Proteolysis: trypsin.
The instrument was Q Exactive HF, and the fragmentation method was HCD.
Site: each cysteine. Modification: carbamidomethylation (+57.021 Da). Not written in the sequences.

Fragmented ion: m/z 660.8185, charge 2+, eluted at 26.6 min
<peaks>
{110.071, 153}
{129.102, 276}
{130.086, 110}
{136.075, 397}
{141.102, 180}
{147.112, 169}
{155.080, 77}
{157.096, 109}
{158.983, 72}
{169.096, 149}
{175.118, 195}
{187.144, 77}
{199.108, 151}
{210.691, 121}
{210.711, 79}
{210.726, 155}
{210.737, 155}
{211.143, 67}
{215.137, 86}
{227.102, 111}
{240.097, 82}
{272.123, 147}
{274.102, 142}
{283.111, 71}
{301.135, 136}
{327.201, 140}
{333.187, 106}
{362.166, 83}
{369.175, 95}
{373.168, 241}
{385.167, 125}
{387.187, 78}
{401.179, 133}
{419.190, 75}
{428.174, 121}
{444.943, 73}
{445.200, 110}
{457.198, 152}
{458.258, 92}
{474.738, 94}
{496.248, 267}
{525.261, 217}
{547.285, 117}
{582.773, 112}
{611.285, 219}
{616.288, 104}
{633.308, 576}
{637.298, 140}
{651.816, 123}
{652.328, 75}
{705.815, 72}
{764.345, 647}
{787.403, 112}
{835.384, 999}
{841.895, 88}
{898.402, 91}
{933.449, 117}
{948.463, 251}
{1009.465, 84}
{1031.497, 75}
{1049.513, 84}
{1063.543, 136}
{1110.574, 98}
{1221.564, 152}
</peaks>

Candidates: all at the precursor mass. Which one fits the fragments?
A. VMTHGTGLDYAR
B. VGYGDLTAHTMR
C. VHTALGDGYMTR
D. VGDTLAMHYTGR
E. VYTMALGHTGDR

Answer: D

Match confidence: 0.99
Peak identities: 110.07 [imm. H], 129.10 [a2+], 136.08 [imm. Y], 157.10 [b2+], 175.12 [y1+], 187.14 [TL-CO internal], 215.14 [TL internal], 272.12 [b3+], 274.10 [GDT internal], 333.19 [y3+], 373.17 [b4+], 387.19 [GDTL internal], 474.74 [y8++], 496.25 [y4+], 525.26 [y9++], 582.77 [y10++], 611.29 [y11++], 633.31 [y5+], 651.82 [precursor-H2O++], 764.35 [y6+], 835.38 [y7+], 948.46 [y8+], 1031.50 [y9-H2O+], 1049.51 [y9+], 1221.56 [y11+]